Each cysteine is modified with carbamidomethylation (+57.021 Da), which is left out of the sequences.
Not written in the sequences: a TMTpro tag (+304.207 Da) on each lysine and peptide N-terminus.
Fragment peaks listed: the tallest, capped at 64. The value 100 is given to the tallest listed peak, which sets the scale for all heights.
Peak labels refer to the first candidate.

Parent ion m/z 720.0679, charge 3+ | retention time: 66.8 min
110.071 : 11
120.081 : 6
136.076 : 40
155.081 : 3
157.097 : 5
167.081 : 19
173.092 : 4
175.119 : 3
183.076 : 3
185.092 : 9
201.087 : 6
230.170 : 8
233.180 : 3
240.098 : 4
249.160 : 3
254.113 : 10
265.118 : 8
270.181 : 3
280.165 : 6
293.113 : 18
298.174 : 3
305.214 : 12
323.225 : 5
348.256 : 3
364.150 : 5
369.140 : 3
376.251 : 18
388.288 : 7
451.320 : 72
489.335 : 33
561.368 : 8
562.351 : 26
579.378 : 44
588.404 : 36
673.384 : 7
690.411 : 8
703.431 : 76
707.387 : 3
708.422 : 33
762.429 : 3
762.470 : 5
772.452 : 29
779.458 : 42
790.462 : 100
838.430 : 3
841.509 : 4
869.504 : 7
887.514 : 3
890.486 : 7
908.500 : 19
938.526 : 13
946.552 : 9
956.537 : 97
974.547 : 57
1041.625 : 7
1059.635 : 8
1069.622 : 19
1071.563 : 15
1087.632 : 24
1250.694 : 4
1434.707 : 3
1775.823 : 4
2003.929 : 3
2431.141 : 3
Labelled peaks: 790.46 = b5, 956.54 = b7-H2O, 703.43 = b4, 451.32 = y1, 974.55 = b7, 579.38 = y2, 779.46 = y4, 136.08 = imm. Y, 588.40 = b3, 708.42 = y3, 489.34 = b2, 772.45 = b5-H2O, 562.35 = y2-NH3, 1087.63 = b8, 908.50 = y5, 1069.62 = b8-H2O, 167.08 = internal SP-H2O, 293.11 = internal YE, 376.25 = b1, 1071.56 = y6, 305.21 = whole tag, 946.55 = a7, 185.09 = internal SP, 265.12 = internal YE-CO, 561.37 = y2-H2O, 690.41 = y3-H2O, 1059.64 = a8, 890.49 = y5-H2O, 869.50 = b6-H2O, 201.09 = internal EA, 280.17 = internal PSI-H2O, 364.15 = internal YEA, 157.10 = internal SP-CO, 762.47 = a5, 1250.69 = b9, 173.09 = internal EA-CO, 887.51 = b6, 762.43 = y4-NH3, 348.26 = a1, 298.17 = internal PSI, 183.08 = internal EA-H2O
Possible identities:
#1 AIVDSPSIYEAEQK [almost certain]
Formula: C84[13C]14H158N18[15N]4O31; Calculated monoisotopic mass: 2157.1814 Da; Share of listed intensity explained: 89%; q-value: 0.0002; Precursor neutral mass: 2157.182 Da; Residues whose order the peaks leave open: none

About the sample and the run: The sample originates from Rattus norvegicus. Recorded for this sample: material: hippocampus; time: young adult (8 weeks old at start); tmt mix: ethanol gavage and water gavage rats; fraction: 21. The peptides come from proteins digested with trypsin. The mass spectrometer was Q Exactive HF.